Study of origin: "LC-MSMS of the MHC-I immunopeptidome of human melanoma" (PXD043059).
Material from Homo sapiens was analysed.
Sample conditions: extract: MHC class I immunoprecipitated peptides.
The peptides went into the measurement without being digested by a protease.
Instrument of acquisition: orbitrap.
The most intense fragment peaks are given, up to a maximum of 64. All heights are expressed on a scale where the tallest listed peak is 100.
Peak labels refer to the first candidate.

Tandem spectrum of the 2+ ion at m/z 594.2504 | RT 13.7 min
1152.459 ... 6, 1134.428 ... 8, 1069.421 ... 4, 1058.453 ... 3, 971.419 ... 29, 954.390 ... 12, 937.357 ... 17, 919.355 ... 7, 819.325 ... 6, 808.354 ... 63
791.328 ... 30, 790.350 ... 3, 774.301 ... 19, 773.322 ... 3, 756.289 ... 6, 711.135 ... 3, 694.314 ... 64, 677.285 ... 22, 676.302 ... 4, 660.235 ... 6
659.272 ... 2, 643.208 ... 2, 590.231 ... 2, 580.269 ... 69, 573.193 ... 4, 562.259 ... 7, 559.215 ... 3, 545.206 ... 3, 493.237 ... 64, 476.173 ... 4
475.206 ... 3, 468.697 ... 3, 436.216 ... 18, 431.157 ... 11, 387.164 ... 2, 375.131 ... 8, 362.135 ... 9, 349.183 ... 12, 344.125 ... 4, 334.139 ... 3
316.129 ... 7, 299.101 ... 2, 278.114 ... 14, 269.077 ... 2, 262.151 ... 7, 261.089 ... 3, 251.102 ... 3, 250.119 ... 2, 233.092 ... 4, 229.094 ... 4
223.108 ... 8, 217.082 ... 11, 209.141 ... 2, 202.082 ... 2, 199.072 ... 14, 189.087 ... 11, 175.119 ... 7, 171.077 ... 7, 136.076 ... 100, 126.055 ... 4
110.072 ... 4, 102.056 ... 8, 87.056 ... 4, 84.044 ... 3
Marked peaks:
175.12: y1
262.15: y2
349.18: y3
436.22: y4
493.24: y5
580.27: y6
694.31: y7
808.35: y8
971.42: y9
1058.45: y10
217.08: b2
562.26: y6-H2O
676.30: y7-H2O
677.29: y7-NH3
790.35: y8-H2O
791.33: y8-NH3
954.39: y9-NH3
199.07: b2-H2O
362.14: b3-H2O
476.17: b4-H2O
102.06: a1
189.09: a2
202.08: int. NS
223.11: int. SY-CO
229.09: int. NN
233.09: int. SY-H2O
250.12: int. YN-CO
251.10: int. SY
278.11: int. YN
84.04: immonium E-H2O
87.06: immonium N
136.08: immonium Y
Top hit: ESYNNSGSSSR - confident, 99%
Formula: C45H70N16O22
Precursor error: +1.0 ppm
Share of listed intensity explained: 79%
Backbone bonds with an ion: 10 of 10
Protein: AF4/FMR2 family member 4 (AFF4, Q9UHB7)
Position in protein: 154-164
Species: Homo sapiens